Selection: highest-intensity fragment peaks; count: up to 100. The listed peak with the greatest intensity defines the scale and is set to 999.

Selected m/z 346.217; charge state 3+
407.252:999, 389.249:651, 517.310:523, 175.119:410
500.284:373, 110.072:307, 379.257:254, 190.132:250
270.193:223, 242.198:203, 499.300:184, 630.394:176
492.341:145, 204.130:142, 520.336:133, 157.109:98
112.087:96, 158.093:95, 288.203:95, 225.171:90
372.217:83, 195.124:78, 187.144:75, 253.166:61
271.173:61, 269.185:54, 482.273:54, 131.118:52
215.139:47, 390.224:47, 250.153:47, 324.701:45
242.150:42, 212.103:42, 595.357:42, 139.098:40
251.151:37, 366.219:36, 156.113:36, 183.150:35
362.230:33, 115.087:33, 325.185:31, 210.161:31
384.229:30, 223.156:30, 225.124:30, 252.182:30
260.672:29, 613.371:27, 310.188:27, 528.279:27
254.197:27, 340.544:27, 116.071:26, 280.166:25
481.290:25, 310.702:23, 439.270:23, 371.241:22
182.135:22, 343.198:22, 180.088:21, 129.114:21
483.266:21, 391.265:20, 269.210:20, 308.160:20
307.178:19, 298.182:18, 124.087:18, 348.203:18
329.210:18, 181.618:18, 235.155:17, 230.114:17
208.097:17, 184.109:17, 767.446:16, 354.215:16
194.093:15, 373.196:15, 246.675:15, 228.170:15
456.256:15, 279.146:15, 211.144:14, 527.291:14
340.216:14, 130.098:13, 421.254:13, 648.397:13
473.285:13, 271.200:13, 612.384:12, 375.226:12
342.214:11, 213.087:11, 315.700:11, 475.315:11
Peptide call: RIHLQTLR
How sure: 99%
Modifications: none | Elemental formula: C45H81N17O11 | Monoisotopic mass: 1035.6301 Da | Protein match: Serine/threonine-protein kinase Nek11 (NEK11, Q8NG66) | Location: 324-331 | Organism: Homo sapiens
Assigned peaks:
y1	175.12
y2	288.20
y3	389.25
y4	517.31
y5	630.39
y5 2+	315.70
y6 2+	384.23
b2	270.19
b3	407.25
b3 2+	204.13
b4	520.34
b4 2+	260.67
b5	648.40
b5 2+	324.70
b6 2+	375.23
y1-H2O	157.11
y1-NH3	158.09
y2-NH3	271.17
y3-H2O	371.24
y4-H2O	499.30
y4-NH3	500.28
y4-H2O 2+	250.15
y5-H2O	612.38
y5-NH3	613.37
b2-H2O	252.18
b2-NH3	253.17
b3-NH3	390.22
b3-H2O 2+	195.12
b6-H2O 2+	366.22
a1	129.11
a2	242.20
a3	379.26
a4	492.34
parent-H2O 3+	340.22
parent-NH3 3+	340.54
internal-TL-CO	187.14
internal-QT-H2O	212.10
internal-TL	215.14
internal-IH-CO	223.16
internal-QT	230.11
internal-LQ	242.15
internal-IH	251.15
internal-LQT-H2O	325.19
internal-LQT	343.20
imm. H	110.07
imm. R-NH3	112.09

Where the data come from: Organism(s): Homo sapiens. Proteolytic enzyme: trypsin. How were the ions fragmented? By HCD.